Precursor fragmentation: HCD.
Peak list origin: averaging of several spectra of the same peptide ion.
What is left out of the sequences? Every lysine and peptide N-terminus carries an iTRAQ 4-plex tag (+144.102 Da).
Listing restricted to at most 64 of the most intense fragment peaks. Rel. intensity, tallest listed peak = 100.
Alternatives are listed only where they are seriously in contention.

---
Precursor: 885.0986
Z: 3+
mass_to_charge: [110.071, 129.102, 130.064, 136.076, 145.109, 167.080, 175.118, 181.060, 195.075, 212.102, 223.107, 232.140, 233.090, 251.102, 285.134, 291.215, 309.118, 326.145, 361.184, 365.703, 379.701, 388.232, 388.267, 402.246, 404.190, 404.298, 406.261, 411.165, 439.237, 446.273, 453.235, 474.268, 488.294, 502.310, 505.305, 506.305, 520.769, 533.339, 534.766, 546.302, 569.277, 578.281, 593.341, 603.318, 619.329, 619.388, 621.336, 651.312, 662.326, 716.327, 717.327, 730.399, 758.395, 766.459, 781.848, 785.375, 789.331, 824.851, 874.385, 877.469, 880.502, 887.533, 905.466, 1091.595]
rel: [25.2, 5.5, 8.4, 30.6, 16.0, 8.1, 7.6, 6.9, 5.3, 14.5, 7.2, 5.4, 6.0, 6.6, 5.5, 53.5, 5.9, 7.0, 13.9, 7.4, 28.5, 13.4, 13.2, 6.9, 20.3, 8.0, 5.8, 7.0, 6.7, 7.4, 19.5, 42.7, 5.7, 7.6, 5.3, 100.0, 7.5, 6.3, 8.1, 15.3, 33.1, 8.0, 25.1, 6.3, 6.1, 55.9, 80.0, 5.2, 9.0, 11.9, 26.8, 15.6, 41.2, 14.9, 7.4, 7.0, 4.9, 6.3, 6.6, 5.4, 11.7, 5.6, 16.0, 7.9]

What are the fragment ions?
* 110.071 = H immonium
* 136.076 = Y immonium
* 145.109 = cleaved tag
* 212.102 = int. PN
* 223.107 = int. YS-CO
* 232.140 = b1
* 233.090 = int. YS-H2O
* 251.102 = int. YS
* 285.134 = int. FH
* 291.215 = y1
* 326.145 = int. PNN
* 361.184 = b2
* 379.701 = b5++
* 388.232 = y2-NH3
* 446.273 = a3
* 453.235 = b6++
* 474.268 = b3
* 488.294 = y3-H2O
* 506.305 = y3
* 534.766 = b7++
* 546.302 = y8++
* 569.277 = b8-H2O++
* 578.281 = b8++
* 593.341 = a4
* 619.388 = y4
* 621.336 = b4
* 717.327 = b10++
* 730.399 = a5
* 758.395 = b5
* 766.459 = y5
* 781.848 = b11++
* 877.469 = a6
* 880.502 = y6
* 905.466 = b6
* 1091.595 = y8

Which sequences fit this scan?
SELFHFYSYDEPNNFITNK, probability 0.99

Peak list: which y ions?
y1, y3, y4, y5, y6 and y8.

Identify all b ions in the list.
b1, b2, b3, b4, b5, b6, b7, b8, b10 and b11.

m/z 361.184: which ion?
The peak at m/z 361.184 is assigned to b2, which represents the first 2 residues (SE), charge 1+.